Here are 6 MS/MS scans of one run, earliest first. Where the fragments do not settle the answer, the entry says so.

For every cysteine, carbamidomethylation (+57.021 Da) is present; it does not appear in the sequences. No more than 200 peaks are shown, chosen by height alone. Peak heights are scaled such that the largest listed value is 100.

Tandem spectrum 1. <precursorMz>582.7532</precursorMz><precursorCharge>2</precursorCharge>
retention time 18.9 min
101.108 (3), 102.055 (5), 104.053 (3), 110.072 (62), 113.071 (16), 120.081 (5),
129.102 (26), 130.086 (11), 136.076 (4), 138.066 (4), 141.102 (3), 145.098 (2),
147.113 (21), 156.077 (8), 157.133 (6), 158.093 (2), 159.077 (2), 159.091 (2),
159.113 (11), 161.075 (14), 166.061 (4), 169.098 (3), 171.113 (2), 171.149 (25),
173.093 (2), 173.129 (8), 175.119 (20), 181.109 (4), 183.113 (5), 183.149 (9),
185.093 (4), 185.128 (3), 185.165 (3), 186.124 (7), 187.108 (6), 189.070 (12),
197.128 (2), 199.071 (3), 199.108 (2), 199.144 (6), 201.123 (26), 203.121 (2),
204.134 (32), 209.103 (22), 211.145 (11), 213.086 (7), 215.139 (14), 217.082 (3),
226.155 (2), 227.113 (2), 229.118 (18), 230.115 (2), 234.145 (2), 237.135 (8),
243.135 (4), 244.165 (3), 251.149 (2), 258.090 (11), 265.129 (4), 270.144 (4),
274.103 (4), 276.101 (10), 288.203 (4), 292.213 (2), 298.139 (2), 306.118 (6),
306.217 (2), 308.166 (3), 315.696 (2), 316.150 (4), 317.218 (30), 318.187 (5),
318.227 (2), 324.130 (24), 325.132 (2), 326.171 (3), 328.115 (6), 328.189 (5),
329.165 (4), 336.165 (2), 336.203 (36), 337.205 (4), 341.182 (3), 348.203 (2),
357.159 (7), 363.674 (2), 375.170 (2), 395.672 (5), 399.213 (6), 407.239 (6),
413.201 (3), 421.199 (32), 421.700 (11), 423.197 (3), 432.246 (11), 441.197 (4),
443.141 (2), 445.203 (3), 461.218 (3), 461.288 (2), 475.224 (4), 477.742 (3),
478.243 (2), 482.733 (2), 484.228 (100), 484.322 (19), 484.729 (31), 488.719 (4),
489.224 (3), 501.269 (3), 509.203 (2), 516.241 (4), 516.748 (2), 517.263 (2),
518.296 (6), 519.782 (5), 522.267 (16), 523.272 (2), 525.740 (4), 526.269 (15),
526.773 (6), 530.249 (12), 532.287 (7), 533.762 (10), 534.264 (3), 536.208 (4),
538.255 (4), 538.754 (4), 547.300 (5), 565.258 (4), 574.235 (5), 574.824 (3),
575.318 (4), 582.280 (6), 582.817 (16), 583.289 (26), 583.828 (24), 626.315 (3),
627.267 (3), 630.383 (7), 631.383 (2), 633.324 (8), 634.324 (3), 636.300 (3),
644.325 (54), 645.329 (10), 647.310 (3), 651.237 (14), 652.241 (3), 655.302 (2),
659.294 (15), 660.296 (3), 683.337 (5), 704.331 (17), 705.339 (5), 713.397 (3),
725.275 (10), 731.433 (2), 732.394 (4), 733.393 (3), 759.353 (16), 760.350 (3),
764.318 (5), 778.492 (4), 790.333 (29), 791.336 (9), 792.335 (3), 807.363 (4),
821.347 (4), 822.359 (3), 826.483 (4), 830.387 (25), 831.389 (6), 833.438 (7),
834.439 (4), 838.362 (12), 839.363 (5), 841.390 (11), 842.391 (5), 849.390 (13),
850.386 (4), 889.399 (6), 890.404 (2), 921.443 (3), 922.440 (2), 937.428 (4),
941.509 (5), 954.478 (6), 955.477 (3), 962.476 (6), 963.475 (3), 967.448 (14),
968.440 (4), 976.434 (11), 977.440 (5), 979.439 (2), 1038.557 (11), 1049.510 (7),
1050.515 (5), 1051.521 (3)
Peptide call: GMSVMEMSHR 0.99
Assigned peaks:
- 175.119: y1+
- 399.213: y3+
- 530.249: y4+
- 659.294: y5+
- 790.333: y6+
- 395.672: y6++
- 889.399: y7+
- 445.203: y7++
- 976.434: y8+
- 488.719: y8++
- 189.070: b2+
- 276.101: b3+
- 375.170: b4+
- 158.093: y1-NH3+
- 258.090: b3-H2O+
- 357.159: b4-H2O+
- 161.075: a2+
- 574.235: precursor-NH3++
- 102.055: Imm-E
- 104.053: Imm-M
- 110.072: Imm-H
- 489.224: y8++ isotope
- 660.296: y5+ isotope
- 791.336: y6+ isotope
- 792.335: y6+ 2nd isotope
- 890.404: y7+ isotope
- 977.440: y8+ isotope

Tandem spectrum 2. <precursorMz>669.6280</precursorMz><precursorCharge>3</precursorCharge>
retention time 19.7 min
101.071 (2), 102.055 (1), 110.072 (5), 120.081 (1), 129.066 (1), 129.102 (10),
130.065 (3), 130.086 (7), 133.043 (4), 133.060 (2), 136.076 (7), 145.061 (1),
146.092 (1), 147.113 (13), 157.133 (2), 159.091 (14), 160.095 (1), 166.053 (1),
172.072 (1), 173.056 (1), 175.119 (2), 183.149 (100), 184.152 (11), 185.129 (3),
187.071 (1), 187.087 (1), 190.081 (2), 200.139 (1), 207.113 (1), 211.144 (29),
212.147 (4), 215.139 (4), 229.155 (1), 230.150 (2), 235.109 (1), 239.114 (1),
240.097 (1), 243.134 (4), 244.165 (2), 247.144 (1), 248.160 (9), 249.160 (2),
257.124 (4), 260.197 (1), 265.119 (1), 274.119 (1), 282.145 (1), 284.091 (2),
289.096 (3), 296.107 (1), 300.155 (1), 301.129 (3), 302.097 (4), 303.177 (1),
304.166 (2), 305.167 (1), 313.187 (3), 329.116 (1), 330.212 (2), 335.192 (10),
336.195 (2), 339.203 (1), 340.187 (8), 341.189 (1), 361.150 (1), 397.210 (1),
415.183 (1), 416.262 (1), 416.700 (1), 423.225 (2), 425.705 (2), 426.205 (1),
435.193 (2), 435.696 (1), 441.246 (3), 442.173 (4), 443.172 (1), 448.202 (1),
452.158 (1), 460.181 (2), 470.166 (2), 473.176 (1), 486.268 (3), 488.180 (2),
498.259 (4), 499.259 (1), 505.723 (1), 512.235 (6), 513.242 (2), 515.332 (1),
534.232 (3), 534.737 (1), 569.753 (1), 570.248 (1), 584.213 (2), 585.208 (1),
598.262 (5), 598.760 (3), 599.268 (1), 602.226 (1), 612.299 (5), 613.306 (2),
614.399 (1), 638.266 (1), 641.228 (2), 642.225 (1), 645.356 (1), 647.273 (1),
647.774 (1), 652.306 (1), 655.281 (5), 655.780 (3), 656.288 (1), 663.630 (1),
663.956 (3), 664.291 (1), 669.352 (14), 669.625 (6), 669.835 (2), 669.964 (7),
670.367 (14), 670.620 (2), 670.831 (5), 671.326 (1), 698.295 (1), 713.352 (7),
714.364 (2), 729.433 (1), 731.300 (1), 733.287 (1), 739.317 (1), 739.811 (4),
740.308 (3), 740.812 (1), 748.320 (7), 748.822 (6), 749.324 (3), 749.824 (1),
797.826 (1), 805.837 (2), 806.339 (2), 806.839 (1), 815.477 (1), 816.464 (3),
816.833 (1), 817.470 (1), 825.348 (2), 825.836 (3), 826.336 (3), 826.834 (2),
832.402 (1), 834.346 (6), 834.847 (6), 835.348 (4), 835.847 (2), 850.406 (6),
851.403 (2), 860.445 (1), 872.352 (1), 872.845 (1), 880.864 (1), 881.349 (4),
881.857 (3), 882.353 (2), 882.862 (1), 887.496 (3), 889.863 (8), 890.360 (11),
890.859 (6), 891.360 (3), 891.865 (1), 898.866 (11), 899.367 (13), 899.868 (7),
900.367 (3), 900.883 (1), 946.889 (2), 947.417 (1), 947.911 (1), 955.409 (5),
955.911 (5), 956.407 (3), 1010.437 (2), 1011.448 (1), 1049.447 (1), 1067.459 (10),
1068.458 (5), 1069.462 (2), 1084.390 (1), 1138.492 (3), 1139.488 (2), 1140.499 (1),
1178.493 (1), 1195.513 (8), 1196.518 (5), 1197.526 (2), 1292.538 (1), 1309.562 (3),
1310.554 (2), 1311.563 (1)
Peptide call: PIEGDWNGAGCHTNYSTK 0.99
Assigned peaks:
- 147.113: y1+
- 248.160: y2+
- 335.192: y3+
- 498.259: y4+
- 612.299: y5+
- 713.352: y6+
- 850.406: y7+
- 425.705: y7++
- 1010.437: y8+
- 505.723: y8++
- 1067.459: y9+
- 534.232: y9++
- 1138.492: y10+
- 569.753: y10++
- 1195.513: y11+
- 598.262: y11++
- 1309.562: y12+
- 655.281: y12++
- 748.320: y13++
- 805.837: y14++
- 834.346: y15++
- 898.866: y16++
- 955.409: y17++
- 211.144: b2+
- 340.187: b3+
- 397.210: b4+
- 512.235: b5+
- 698.295: b13++
- 129.102: y1-H2O+
- 130.086: y1-NH3+
- 230.150: y2-H2O+
- 832.402: y7-H2O+
- 416.700: y7-H2O++
- 1049.447: y9-H2O+
- 1178.493: y11-NH3+
- 1292.538: y12-NH3+
- 739.317: y13-H2O++
- 739.811: y13-NH3++
- 825.348: y15-H2O++
- 825.836: y15-NH3++
- 889.863: y16-H2O++
- 890.360: y16-NH3++
- 946.889: y17-NH3++
- 183.149: a2+
- 663.630: precursor-H2O+++
- 663.956: precursor-NH3+++
- 669.625: precursor+++
- 101.071: int. GA-CO
- 129.066: int. GA
- 145.061: int. GD-CO
- 172.072: int. NG
- 173.056: int. GD
- 187.071: int. EG
- 215.139: int. IE-CO
- 239.114: int. HT
- 243.134: int. IE
- 282.145: int. IEG-H2O
- 289.096: int. AGC
- 300.155: int. IEG
- 301.129: int. WN
- 302.097: int. EGD
- 415.183: int. IEGD
- 473.176: int. GDWN
- 488.180: int. EGDW
- 102.055: Imm-E
- 110.072: Imm-H
- 133.043: Imm-C(cam)
- 136.076: Imm-Y
- 159.091: Imm-W
- 160.095: Imm-W isotope
- 184.152: a2+ isotope
- 212.147: b2+ isotope
- 336.195: y3+ isotope
- 341.189: b3+ isotope
- 426.205: y7++ isotope
- 499.259: y4+ isotope
- 513.242: b5+ isotope
- 534.737: y9++ isotope
- 598.760: y11++ isotope
- 613.306: y5+ isotope
- 655.780: y12++ isotope
- 664.291: precursor-NH3+++ isotope
- 669.964: precursor+++ isotope
- 740.308: y13-NH3++ isotope
- 740.812: y13-NH3++ 2nd isotope
- 748.822: y13++ isotope
- 749.324: y13++ 2nd isotope
- 749.824: y13++ 3rd isotope
- 806.339: y14++ isotope
- 806.839: y14++ 2nd isotope
- 826.336: y15-NH3++ isotope
- 826.834: y15-NH3++ 2nd isotope
- 834.847: y15++ isotope
- 835.348: y15++ 2nd isotope
- 835.847: y15++ 3rd isotope
- 851.403: y7+ isotope
- 890.859: y16-NH3++ isotope
- 891.360: y16-NH3++ 2nd isotope
- 891.865: y16-NH3++ 3rd isotope
- 899.367: y16++ isotope
- 899.868: y16++ 2nd isotope
- 900.367: y16++ 3rd isotope
- 955.911: y17++ isotope
- 956.407: y17++ 2nd isotope
- 1011.448: y8+ isotope
- 1068.458: y9+ isotope
- 1069.462: y9+ 2nd isotope
- 1139.488: y10+ isotope
- 1140.499: y10+ 2nd isotope
- 1196.518: y11+ isotope
- 1197.526: y11+ 2nd isotope
- 1310.554: y12+ isotope
- 1311.563: y12+ 2nd isotope

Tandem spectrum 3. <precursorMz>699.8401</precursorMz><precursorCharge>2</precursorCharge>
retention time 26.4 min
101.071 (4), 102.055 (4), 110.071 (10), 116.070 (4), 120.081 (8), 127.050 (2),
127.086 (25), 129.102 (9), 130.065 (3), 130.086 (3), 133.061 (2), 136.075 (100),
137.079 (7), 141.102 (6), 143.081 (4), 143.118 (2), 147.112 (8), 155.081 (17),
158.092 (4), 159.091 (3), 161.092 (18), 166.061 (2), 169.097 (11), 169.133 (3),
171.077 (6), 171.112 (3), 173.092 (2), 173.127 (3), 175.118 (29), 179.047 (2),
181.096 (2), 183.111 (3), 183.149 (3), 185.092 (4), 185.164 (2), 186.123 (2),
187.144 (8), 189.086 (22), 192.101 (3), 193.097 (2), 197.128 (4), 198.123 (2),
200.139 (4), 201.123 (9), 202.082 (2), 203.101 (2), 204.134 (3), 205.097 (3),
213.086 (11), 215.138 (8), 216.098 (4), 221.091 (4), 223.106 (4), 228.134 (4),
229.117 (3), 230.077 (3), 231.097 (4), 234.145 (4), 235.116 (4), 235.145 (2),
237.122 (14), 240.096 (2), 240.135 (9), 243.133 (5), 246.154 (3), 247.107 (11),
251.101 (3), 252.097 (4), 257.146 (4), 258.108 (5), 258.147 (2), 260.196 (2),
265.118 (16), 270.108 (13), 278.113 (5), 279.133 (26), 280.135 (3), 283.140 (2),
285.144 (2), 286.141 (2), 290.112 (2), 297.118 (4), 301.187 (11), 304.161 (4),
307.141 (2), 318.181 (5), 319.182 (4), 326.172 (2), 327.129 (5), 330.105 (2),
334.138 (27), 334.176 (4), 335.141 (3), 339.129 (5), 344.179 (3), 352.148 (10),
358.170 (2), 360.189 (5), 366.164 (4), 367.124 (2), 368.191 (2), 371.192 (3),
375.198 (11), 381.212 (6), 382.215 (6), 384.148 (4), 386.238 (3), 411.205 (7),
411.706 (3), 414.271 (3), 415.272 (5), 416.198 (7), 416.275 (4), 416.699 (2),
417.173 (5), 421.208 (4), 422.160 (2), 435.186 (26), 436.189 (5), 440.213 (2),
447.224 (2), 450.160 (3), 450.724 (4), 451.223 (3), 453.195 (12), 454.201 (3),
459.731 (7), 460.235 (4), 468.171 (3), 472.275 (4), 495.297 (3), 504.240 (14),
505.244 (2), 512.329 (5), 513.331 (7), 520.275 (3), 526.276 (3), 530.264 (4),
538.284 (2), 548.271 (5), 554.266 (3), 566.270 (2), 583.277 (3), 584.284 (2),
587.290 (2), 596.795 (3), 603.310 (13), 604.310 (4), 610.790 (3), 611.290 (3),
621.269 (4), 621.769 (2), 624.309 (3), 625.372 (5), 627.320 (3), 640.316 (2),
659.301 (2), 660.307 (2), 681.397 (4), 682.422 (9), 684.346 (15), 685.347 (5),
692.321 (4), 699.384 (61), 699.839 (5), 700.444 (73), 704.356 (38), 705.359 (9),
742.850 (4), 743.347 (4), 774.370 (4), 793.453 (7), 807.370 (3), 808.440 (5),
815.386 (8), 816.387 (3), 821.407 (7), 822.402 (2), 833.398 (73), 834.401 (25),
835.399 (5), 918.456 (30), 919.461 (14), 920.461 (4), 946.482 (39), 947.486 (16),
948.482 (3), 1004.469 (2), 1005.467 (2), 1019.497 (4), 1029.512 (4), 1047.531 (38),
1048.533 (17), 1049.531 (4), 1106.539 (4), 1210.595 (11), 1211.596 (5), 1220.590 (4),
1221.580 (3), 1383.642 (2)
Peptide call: TSYTIETVEAER 0.99
Assigned peaks:
- 175.118: y1+
- 304.161: y2+
- 375.198: y3+
- 504.240: y4+
- 603.310: y5+
- 704.356: y6+
- 833.398: y7+
- 946.482: y8+
- 1047.531: y9+
- 1210.595: y10+
- 189.086: b2+
- 352.148: b3+
- 453.195: b4+
- 158.092: y1-NH3+
- 358.170: y3-NH3+
- 815.386: y7-H2O+
- 1029.512: y9-H2O+
- 596.795: y10-H2O++
- 640.316: y11-H2O++
- 171.077: b2-H2O+
- 334.138: b3-H2O+
- 435.186: b4-H2O+
- 548.271: b5-H2O+
- 161.092: a2+
- 699.839: precursor++
- 173.127: int. TV-CO
- 183.111: int. TV-H2O
- 187.144: int. TI-CO
- 197.128: int. TI-H2O
- 201.123: int. TV
- 203.101: int. ET-CO
- 213.086: int. ET-H2O
- 215.138: int. TI
- 223.106: int. SY-CO
- 229.117: int. VE
- 231.097: int. ET
- 237.122: int. YT-CO
- 243.133: int. IE
- 247.107: int. YT-H2O
- 251.101: int. SY
- 265.118: int. YT
- 326.172: int. TIE-H2O
- 344.179: int. TIE
- 102.055: Imm-E
- 136.075: Imm-Y
- 137.079: Imm-Y isotope
- 335.141: b3-H2O+ isotope
- 436.189: b4-H2O+ isotope
- 454.201: b4+ isotope
- 505.244: y4+ isotope
- 604.310: y5+ isotope
- 705.359: y6+ isotope
- 816.387: y7-H2O+ isotope
- 834.401: y7+ isotope
- 835.399: y7+ 2nd isotope
- 947.486: y8+ isotope
- 948.482: y8+ 2nd isotope
- 1048.533: y9+ isotope
- 1049.531: y9+ 2nd isotope
- 1211.596: y10+ isotope

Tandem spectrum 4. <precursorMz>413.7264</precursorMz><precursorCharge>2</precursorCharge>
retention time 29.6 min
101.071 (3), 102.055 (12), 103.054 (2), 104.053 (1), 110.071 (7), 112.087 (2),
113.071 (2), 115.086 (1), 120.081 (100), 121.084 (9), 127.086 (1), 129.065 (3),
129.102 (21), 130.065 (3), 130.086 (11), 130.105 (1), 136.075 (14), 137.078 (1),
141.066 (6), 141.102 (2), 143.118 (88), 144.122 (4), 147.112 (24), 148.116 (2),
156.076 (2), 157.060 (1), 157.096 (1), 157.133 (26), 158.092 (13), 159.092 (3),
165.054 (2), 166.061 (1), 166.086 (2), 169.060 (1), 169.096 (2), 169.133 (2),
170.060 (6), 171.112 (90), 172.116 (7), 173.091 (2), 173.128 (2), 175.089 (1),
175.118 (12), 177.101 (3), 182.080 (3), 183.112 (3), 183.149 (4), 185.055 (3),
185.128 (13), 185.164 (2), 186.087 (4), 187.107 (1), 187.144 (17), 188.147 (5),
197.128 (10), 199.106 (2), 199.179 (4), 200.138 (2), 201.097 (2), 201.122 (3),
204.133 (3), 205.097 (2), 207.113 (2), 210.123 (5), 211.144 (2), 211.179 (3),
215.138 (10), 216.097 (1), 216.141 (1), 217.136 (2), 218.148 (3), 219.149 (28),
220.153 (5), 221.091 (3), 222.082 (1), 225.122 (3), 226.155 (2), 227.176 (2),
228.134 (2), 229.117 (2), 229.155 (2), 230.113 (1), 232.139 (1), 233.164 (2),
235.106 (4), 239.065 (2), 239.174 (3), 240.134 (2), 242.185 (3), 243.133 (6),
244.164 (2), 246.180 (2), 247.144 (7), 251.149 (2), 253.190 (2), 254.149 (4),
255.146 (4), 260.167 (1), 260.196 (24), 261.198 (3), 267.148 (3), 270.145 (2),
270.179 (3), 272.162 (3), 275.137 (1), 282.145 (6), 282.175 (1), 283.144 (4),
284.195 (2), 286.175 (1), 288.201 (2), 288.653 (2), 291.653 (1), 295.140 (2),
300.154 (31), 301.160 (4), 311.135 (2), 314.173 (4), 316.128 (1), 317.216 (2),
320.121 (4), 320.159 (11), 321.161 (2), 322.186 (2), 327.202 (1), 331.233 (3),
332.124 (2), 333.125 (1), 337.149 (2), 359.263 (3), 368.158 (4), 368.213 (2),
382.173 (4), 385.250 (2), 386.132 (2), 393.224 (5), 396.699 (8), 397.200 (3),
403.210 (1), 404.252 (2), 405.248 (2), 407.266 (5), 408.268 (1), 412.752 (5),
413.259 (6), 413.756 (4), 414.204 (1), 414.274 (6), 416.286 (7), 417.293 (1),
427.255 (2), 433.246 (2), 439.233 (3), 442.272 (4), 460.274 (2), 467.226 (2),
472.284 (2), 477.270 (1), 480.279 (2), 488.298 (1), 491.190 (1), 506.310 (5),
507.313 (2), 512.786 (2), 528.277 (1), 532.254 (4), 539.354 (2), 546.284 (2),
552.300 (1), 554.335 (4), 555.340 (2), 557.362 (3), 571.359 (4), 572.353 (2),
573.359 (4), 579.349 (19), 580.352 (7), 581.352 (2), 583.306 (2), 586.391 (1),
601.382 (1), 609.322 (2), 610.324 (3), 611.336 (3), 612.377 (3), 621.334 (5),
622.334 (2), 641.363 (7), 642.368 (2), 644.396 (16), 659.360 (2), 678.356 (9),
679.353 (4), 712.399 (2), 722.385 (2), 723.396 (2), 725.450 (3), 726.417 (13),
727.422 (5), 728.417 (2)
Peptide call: NASFFLK 0.75; another sequence or form 0.25
Assigned peaks:
- 147.112: y1+
- 260.196: y2+
- 407.266: y3+
- 554.335: y4+
- 641.363: y5+
- 712.399: y6+
- 186.087: b2+
- 129.102: y1-H2O+
- 130.086: y1-NH3+
- 242.185: y2-H2O+
- 169.060: b2-NH3+
- 158.092: a2+
- 382.173: int. SFF
- 120.081: Imm-F
- 121.084: Imm-F isotope
- 130.105: y1-H2O+ isotope
- 148.116: y1+ isotope
- 261.198: y2+ isotope
- 408.268: y3+ isotope
- 555.340: y4+ isotope
- 642.368: y5+ isotope

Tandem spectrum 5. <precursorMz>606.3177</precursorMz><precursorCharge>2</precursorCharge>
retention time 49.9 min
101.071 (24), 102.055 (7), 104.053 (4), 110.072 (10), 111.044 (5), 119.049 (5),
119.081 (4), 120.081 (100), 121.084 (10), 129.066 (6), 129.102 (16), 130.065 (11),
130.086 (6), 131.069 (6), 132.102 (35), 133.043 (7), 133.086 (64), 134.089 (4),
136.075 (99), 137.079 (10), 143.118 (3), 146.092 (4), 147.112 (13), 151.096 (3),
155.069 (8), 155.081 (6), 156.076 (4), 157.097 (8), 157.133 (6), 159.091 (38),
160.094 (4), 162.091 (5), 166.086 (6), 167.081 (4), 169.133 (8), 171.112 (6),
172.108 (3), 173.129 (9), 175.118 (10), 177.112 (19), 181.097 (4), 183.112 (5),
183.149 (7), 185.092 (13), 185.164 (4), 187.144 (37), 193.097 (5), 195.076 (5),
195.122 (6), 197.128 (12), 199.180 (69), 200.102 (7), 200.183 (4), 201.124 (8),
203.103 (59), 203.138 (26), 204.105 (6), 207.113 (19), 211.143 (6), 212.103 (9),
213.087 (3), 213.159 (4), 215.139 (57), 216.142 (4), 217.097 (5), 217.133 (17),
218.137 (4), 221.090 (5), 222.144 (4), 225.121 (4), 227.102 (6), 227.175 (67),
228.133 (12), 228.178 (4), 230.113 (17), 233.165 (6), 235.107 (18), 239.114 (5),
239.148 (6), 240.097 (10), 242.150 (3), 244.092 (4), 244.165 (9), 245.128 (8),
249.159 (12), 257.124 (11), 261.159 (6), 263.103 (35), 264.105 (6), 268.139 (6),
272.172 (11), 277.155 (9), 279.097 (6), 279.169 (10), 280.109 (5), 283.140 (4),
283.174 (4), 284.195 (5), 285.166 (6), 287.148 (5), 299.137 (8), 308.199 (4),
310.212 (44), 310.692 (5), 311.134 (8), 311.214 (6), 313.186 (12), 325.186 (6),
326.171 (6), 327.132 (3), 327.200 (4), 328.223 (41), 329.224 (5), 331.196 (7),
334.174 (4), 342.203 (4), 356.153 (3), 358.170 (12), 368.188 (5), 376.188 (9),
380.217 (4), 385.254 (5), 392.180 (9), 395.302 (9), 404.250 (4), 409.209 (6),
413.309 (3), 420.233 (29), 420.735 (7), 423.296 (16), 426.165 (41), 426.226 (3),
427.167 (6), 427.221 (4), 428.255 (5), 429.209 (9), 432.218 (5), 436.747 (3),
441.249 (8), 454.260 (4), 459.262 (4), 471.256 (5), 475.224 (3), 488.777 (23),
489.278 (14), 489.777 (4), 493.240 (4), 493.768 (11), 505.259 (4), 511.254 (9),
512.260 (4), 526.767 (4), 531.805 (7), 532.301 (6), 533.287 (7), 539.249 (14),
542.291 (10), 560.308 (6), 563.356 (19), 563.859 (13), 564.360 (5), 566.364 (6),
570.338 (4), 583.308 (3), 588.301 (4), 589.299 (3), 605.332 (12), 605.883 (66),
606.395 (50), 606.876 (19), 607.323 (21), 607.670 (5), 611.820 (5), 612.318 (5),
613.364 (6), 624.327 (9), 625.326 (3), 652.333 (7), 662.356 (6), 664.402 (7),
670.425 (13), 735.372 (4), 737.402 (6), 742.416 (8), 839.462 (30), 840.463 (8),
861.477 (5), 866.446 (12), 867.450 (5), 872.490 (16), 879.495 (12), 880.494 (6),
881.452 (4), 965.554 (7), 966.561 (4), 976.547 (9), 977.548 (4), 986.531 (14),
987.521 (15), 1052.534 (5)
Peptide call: FDYILTQQAL 0.90
Organism: Arabidopsis thaliana
Assigned peaks:
- 132.102: y1+
- 203.138: y2+
- 331.196: y3+
- 560.308: y5+
- 263.103: b2+
- 426.165: b3+
- 539.249: b4+
- 652.333: b5+
- 313.186: y3-H2O+
- 542.291: y5-H2O+
- 735.372: b6-H2O+
- 235.107: a2+
- 511.254: a4+
- 310.212: int. ILT-H2O
- 328.223: int. ILT
- 358.170: int. TQQ
- 392.180: int. DYI
- 429.209: int. TQQA
- 471.256: int. LTQQ
- 101.071: Imm-Q
- 120.081: Imm-F
- 136.075: Imm-Y
- 121.084: Imm-F isotope
- 137.079: Imm-Y isotope
- 264.105: b2+ isotope
- 311.214: int. ILT-H2O isotope
- 329.224: int. ILT isotope
- 427.167: b3+ isotope
- 512.260: a4+ isotope

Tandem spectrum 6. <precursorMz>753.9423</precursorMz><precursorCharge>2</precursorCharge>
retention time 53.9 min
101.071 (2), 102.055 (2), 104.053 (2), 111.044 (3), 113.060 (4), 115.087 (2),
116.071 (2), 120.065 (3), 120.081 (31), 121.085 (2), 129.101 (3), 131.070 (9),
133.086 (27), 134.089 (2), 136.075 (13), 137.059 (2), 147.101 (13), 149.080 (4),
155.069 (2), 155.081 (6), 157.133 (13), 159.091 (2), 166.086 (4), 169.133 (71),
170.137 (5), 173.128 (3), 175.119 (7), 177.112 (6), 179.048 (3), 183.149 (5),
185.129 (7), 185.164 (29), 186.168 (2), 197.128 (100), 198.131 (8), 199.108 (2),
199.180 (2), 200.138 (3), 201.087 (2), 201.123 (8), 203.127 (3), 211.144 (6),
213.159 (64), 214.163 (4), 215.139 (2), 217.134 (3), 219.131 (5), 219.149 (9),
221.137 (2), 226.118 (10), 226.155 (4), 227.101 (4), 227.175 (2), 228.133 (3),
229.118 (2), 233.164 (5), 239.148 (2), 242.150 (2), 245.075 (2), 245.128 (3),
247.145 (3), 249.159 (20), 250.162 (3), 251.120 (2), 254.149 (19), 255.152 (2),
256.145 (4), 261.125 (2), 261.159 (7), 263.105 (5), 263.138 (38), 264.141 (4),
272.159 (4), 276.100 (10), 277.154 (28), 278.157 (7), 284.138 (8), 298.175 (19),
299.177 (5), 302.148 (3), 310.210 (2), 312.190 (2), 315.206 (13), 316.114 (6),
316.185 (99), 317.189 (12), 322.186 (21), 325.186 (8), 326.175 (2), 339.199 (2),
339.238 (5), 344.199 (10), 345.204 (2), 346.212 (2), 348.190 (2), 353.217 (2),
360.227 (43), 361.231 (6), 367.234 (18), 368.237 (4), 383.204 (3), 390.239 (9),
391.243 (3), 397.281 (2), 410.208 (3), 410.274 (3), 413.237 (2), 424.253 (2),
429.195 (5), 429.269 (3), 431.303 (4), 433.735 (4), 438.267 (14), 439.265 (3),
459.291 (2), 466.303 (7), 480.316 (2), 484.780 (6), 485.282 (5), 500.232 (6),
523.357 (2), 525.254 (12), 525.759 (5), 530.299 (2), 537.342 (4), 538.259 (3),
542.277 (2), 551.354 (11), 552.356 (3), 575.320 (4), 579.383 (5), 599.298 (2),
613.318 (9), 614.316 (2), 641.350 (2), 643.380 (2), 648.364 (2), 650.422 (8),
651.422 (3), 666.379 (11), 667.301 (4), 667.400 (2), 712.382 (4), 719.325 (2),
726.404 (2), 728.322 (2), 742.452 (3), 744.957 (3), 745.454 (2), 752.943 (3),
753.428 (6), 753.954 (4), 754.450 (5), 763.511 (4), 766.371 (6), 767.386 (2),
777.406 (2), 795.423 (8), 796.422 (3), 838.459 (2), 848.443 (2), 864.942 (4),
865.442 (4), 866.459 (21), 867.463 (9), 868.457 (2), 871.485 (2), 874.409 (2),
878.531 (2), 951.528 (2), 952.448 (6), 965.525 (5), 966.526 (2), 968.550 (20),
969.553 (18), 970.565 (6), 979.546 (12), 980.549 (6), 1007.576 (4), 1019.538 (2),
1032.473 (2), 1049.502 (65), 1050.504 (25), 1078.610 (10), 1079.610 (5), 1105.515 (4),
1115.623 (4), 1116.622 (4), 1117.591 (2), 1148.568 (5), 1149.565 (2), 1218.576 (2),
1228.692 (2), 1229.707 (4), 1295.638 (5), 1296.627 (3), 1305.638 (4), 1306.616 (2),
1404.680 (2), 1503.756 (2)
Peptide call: VLPGVIALDEAIPVT 0.99
Organism: Arabidopsis thaliana
Assigned peaks:
- 120.065: y1+
- 219.131: y2+
- 316.185: y3+
- 429.269: y4+
- 213.159: b2+
- 310.210: b3+
- 367.234: b4+
- 466.303: b5+
- 579.383: b6+
- 650.422: b7+
- 763.511: b8+
- 878.531: b9+
- 1007.576: b10+
- 1078.610: b11+
- 102.055: y1-H2O+
- 201.123: y2-H2O+
- 298.175: y3-H2O+
- 185.164: a2+
- 339.238: a4+
- 254.149: int. PGV
- 316.114: int. DEA
- 397.281: int. VIAL
- 413.237: int. IALD
- 429.195: int. ALDE
- 438.267: int. PGVIA
- 551.354: int. PGVIAL
- 186.168: a2+ isotope
- 214.163: b2+ isotope
- 255.152: int. PGV isotope
- 299.177: y3-H2O+ isotope
- 317.189: y3+ isotope
- 368.237: b4+ isotope
- 552.356: int. PGVIAL isotope
- 651.422: b7+ isotope
- 1079.610: b11+ isotope

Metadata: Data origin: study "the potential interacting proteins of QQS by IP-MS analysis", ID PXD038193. The sample analysed here came from Arabidopsis thaliana. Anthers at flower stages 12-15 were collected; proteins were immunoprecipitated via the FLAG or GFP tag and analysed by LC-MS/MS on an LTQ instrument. Cleaved with trypsin. The peptide ions were fragmented by HCD; the mass spectrometer was LTQ.